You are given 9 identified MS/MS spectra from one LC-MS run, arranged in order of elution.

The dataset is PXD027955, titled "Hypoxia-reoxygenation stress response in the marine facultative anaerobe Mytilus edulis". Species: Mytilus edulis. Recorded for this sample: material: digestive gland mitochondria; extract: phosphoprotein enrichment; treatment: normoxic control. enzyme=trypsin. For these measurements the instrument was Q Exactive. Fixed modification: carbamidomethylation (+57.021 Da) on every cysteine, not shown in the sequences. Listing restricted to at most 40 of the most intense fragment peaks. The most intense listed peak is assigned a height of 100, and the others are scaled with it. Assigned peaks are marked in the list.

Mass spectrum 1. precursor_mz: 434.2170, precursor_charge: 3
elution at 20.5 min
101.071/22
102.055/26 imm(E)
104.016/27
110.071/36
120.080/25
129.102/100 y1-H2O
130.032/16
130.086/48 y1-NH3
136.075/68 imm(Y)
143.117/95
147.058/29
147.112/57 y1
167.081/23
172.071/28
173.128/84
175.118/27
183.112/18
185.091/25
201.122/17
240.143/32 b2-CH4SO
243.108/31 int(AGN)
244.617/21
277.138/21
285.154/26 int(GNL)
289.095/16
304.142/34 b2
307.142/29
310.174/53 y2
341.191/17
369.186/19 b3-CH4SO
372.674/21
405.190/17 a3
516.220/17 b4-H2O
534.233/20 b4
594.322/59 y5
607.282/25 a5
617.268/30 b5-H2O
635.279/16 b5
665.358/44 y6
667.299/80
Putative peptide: RM(+15.99)ETTAGNLYK isolated at M+1 (secure, 99%)
Formula: C54H90N16O19S

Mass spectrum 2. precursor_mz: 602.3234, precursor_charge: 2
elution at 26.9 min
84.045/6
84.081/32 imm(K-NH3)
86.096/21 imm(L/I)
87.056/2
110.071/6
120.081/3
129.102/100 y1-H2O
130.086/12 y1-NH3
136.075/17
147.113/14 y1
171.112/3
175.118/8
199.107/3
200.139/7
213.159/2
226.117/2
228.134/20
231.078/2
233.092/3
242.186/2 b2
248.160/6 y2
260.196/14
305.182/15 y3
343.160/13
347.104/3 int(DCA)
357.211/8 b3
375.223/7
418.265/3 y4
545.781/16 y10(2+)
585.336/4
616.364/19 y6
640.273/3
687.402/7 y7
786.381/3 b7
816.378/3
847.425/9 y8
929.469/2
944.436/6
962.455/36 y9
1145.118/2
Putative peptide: LKDCAPTIGTK (secure, 99%)
Formula: C51H90N14O17S

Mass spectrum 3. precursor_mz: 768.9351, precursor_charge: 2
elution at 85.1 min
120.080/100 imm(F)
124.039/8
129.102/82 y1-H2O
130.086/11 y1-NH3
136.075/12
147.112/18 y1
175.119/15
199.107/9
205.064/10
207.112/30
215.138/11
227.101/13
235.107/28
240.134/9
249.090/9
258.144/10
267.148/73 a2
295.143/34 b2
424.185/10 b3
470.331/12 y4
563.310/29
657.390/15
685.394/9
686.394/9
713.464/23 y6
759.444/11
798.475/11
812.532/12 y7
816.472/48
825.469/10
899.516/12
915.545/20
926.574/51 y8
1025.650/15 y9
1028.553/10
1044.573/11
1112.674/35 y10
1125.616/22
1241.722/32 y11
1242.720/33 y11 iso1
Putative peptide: FFESVNVSRPLLK isolated at M+1 (secure, 99%)
Formula: C72H114N18O19

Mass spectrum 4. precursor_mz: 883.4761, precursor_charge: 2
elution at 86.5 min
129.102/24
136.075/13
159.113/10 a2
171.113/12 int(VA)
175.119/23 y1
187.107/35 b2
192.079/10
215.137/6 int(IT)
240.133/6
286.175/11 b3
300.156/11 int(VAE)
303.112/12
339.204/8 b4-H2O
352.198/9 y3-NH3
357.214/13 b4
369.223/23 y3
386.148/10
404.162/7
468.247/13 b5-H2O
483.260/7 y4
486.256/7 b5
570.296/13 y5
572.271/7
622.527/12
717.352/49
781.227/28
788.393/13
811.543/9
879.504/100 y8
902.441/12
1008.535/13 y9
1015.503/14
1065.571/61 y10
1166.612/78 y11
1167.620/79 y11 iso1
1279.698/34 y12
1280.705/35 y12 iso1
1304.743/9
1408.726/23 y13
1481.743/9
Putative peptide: SVVAEITGEPIVSNPPR isolated at M+1 (secure, 99%)
Formula: C77H129N21O26

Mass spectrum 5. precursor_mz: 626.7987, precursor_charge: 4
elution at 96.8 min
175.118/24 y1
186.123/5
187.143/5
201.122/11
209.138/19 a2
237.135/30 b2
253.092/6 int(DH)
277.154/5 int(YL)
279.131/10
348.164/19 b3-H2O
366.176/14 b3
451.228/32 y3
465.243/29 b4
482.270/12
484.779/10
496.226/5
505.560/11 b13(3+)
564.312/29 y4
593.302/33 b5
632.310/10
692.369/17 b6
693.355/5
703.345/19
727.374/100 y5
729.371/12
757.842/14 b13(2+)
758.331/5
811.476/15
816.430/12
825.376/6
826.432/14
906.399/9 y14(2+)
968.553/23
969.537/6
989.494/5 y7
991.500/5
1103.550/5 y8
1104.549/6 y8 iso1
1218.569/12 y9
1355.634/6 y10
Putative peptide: HVEVQVFGDHHDNYVYLFER isolated at M+1 (secure, 99%)
Formula: C115H159N31O33

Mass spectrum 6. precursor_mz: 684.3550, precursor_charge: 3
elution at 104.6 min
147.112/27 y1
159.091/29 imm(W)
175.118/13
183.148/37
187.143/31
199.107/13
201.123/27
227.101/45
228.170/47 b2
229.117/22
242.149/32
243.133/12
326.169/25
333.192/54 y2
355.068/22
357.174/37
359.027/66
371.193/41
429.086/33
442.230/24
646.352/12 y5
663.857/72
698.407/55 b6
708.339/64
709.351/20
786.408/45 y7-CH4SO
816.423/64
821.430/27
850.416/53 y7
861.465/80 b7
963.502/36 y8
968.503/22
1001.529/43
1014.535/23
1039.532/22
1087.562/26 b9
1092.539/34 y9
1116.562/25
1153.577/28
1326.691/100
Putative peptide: KVEVLEYPELGM(+15.99)EAIWK isolated at M+1 (secure, 99%)
Formula: C95H148N20O28S

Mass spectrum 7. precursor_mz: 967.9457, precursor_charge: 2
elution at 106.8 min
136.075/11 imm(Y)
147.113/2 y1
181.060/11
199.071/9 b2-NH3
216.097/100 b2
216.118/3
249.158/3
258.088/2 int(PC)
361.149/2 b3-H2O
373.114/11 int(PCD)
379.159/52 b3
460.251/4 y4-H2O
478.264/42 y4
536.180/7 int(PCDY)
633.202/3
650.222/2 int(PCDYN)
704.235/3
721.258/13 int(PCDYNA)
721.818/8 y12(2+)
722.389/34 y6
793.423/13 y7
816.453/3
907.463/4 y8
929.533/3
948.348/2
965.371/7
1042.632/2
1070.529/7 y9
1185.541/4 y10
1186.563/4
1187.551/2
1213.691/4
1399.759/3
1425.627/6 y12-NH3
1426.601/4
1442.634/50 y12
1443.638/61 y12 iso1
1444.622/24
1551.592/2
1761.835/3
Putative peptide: SQYLPCDYNAPFPSFK isolated at M+1 (secure, 99%)
Formula: C90H124N20O26S

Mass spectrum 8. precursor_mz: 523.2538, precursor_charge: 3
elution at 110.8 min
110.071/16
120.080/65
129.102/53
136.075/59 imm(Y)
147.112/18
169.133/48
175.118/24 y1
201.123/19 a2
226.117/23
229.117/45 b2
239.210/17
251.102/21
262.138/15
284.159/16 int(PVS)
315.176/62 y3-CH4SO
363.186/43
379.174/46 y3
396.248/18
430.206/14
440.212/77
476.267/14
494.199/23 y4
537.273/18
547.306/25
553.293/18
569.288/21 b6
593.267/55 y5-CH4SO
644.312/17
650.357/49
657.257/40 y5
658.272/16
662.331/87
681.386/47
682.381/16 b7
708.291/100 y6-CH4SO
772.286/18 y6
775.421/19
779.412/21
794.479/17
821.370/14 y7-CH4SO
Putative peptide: IDPVSGLIDYDGM(+15.99)R isolated at M+1 (secure, 99%)
Formula: C67H107N17O24S

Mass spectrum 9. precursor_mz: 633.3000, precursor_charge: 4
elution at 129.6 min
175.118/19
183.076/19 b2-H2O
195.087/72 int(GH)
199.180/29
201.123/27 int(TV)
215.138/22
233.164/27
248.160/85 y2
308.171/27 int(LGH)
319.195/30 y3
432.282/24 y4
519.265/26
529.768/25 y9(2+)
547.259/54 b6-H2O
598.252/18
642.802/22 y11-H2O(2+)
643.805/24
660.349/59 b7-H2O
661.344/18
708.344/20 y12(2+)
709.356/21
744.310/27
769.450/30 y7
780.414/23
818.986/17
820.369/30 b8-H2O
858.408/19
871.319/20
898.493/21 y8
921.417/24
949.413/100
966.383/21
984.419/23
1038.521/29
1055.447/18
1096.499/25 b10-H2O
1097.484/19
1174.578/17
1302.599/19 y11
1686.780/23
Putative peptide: EAGLGHLCEFIEDCEHTVLATK isolated at M+1 (probable, 90%)
Formula: C108H169N29O37S2